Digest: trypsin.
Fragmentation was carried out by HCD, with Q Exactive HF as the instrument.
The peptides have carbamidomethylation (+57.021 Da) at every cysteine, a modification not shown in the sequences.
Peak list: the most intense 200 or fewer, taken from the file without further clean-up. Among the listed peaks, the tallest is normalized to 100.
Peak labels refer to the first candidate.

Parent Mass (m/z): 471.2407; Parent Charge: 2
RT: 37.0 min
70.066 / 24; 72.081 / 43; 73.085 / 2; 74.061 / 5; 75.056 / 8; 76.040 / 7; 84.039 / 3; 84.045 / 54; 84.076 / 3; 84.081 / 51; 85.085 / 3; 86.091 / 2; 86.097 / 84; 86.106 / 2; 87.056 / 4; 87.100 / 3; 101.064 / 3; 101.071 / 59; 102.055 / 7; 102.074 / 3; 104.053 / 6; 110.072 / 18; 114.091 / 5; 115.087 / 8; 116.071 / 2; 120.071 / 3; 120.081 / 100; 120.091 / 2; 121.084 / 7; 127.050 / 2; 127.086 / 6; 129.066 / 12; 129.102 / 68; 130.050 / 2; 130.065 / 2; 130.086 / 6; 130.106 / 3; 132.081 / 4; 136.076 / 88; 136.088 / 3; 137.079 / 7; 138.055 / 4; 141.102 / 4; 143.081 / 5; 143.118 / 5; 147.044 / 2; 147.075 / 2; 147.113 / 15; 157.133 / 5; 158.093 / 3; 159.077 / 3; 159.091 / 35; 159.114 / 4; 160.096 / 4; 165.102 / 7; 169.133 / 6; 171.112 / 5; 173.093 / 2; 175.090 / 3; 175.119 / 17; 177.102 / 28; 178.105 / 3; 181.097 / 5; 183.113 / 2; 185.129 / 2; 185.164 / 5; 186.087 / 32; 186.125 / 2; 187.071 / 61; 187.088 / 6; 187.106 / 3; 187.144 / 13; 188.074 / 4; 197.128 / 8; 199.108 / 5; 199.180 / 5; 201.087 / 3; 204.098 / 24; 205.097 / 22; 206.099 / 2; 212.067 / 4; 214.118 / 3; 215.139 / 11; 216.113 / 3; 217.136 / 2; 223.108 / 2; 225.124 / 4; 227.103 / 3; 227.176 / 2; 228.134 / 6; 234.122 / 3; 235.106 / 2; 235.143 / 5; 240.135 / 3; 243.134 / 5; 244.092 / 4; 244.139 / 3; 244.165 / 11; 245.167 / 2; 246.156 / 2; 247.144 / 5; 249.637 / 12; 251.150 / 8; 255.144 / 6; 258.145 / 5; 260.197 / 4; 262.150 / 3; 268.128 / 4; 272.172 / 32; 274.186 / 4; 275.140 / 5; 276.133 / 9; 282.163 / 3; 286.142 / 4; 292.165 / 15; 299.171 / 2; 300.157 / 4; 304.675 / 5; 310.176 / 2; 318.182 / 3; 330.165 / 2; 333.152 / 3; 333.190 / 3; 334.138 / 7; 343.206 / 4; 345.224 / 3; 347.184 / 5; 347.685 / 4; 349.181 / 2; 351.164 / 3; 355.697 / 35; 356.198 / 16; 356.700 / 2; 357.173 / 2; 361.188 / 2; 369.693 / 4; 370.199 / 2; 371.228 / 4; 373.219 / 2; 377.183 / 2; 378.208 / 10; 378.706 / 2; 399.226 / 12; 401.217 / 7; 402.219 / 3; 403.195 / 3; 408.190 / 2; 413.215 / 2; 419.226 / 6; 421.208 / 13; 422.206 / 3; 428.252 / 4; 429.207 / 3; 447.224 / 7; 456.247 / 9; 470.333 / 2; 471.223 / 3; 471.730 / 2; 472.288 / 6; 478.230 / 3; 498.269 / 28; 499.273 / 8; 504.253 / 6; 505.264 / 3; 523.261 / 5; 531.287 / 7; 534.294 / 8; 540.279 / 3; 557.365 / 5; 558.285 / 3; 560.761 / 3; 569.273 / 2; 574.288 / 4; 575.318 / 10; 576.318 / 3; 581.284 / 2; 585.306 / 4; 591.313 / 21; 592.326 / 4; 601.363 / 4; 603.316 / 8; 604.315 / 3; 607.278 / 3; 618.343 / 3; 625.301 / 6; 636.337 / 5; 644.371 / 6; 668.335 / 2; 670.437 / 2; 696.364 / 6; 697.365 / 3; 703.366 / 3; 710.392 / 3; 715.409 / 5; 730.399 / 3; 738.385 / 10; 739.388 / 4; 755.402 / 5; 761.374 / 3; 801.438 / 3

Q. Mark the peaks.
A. 76.040 (y1) | 204.098 (y2) | 351.164 (y3) | 408.190 (y4) | 292.165 (b2) | 421.208 (b3) | 534.294 (b4) | 591.313 (b5) | 738.385 (b6) | 369.693 (b6^2+) | 186.087 (y2-18) | 187.071 (y2-17) | 334.138 (y3-17) | 504.253 (y5-17) | 761.374 (y7-17) | 275.140 (b2-17) | 403.195 (b3-18) | 574.288 (b5-17) | 710.392 (a6) | 300.157 (internal-ELG) | 318.182 (internal-LGF) | 371.228 (internal-KEL) | 428.252 (internal-KELG) | 447.224 (internal-ELGF) | 84.045 (immonium E-18) | 84.081 (immonium K-17) | 86.097 (immonium L/I) | 101.071 (immonium Q) | 102.055 (immonium E) | 120.081 (immonium F) | 136.076 (immonium Y) | 85.085 (immonium K-17 13C) | 87.100 (immonium L/I 13C) | 102.074 (immonium Q 13C) | 121.084 (immonium F 13C) | 137.079 (immonium Y 13C) | 739.388 (b6 13C)

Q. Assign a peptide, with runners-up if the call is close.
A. YKELGFQG (confidence 0.99)

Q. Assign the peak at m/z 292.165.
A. Ion: b2. m/z: 292.165. Corresponds to the first 2 residues (YK), charge 1+.